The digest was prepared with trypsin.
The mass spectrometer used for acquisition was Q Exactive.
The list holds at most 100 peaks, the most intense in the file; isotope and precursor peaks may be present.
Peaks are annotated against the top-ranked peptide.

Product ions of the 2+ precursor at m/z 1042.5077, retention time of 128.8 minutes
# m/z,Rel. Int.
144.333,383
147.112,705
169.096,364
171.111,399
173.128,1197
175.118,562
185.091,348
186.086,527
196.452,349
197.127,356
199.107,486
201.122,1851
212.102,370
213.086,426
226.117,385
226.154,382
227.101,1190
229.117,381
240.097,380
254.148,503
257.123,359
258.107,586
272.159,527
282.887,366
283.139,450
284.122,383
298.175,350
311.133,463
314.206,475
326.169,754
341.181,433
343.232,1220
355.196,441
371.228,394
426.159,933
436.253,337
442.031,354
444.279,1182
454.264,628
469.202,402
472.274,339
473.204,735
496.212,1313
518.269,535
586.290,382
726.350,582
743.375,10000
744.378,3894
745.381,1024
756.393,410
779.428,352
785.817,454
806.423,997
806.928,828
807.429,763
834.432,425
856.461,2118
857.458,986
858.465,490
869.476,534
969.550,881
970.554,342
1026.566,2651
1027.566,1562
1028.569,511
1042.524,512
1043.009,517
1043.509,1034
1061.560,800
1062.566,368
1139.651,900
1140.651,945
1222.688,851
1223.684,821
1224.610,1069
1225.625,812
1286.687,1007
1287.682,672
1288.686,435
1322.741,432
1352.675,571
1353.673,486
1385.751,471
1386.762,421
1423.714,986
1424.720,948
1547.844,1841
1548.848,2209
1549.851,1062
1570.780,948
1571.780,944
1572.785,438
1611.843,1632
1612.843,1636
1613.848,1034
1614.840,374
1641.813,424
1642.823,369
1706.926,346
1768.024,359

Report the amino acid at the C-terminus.
Lysine, symbol K.

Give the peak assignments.
147.112 y1; 240.097 b3-H2O; 257.123 internal AAN; 258.107 b3; 298.175 internal TPV; 311.133 b4-H2O; 343.232 y3; 426.159 b5-NH3; 444.279 y4; 496.212 b6-H2O; 834.432 y7; 1061.560 y9; 1062.566 y9 13C; 1224.610 y10; 1352.675 y11; 1353.673 y11 13C; 1423.714 y12; 1424.720 y12 13C; 1570.780 y13; 1571.780 y13 13C; 1572.785 y13 13C2; 1641.813 y14; 1642.823 y14 13C

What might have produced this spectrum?
* EGAANAFAQYNLDQFTPVK | 99%

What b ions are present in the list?
b3.

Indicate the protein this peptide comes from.
F-actin-capping protein subunit alpha (CAPZA2, A0A671V8Q1), residues 64 to 82.

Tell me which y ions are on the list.
y1, y3, y4, y7, y9, y10, y11, y12, y13 and y14.